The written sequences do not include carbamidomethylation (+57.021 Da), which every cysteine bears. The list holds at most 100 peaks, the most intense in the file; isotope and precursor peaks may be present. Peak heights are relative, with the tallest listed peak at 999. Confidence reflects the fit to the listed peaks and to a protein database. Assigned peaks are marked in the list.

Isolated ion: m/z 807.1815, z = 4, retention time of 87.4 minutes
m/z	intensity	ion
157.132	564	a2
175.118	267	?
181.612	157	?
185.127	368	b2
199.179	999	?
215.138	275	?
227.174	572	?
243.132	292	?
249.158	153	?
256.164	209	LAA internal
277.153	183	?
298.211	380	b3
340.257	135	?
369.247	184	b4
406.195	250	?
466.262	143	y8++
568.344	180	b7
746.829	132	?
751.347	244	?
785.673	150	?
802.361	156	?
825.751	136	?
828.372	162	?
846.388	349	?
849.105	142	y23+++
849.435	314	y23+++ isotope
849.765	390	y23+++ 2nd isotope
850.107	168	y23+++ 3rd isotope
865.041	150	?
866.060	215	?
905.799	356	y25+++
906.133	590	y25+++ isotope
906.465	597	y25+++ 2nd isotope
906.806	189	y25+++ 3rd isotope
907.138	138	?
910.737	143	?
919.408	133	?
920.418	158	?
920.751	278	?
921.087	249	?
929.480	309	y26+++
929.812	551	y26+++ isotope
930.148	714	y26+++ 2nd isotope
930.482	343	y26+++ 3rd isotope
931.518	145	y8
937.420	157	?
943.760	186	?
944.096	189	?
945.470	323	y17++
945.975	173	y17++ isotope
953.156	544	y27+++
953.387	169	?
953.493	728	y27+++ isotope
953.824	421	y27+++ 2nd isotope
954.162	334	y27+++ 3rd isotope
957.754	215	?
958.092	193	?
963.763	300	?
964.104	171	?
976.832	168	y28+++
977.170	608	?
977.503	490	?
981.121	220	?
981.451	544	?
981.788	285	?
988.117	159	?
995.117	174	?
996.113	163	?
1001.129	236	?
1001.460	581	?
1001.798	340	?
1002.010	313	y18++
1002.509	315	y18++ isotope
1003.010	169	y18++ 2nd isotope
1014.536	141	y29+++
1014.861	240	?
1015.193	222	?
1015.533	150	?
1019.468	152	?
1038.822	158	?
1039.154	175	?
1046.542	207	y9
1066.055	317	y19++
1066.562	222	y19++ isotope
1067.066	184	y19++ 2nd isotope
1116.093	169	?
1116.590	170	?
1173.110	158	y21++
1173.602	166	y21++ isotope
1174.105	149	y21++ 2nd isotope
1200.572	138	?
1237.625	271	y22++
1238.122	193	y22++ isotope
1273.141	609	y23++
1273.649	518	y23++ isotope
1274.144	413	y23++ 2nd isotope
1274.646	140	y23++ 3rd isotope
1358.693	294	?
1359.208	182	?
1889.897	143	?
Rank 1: AILAAAGIAEDVKISELSEGQIDTLRDEVAK
Estimated confidence: 0.99
Explained intensity: 51%
Bonds covered: 14 of 30
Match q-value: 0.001
Observed mass: 3224.697 Da

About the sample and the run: For digestion, trypsin was used. Instrument: Orbitrap Fusion Lumos; fragmentation: HCD.